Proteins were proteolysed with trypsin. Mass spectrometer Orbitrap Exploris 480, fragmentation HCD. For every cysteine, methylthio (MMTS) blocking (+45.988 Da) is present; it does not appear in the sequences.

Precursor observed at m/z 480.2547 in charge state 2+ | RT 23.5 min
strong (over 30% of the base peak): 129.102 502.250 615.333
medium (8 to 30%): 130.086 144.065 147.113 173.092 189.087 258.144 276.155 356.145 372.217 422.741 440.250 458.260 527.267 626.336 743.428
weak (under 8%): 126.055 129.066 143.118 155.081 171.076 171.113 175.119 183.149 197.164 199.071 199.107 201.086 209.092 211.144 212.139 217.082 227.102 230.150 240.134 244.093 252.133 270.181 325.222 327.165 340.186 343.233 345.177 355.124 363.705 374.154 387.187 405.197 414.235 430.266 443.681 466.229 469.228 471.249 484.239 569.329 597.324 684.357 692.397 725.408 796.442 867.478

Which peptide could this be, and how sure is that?
DTKLPEEK
Confidence in the match: 0.99
Next best: none in contention

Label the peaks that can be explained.
y1-H2O = 129.102 | y1-NH3 = 130.086 | y1 = 147.113 | LP-CO internal = 183.149 | a2 = 189.087 | b2-H2O = 199.071 | PE-CO internal = 199.107 | PE-H2O internal = 209.092 | LP internal = 211.144 | TK-H2O internal = 212.139 | b2 = 217.082 | PE internal = 227.102 | TK internal = 230.150 | y2-H2O = 258.144 | y2 = 276.155 | TKL-H2O internal = 325.222 | b3-H2O = 327.165 | LPE internal = 340.186 | TKL internal = 343.233 | b3 = 345.177 | PEE internal = 356.145 | y6-NH3(2+) = 363.705 | y6(2+) = 372.217 | y3-H2O = 387.187 | y3 = 405.197 | y7(2+) = 422.741 | a4 = 430.266 | b4-H2O = 440.250 | b4 = 458.260 | LPEE internal = 469.228 | p-H2O(2+) = 471.249 | y4-H2O = 484.239 | y4 = 502.250 | y5-H2O = 597.324 | y5 = 615.333 | b6 = 684.357 | y6 = 743.428
Probable second peptide in the scan: AEQDQAAVVSHQR (3+, m/z 480.24): y1 = 175.119 | b2 = 201.086 | y4 = 527.267 | y5 = 626.336 | y6 = 725.408 | y7 = 796.442 | y8 = 867.478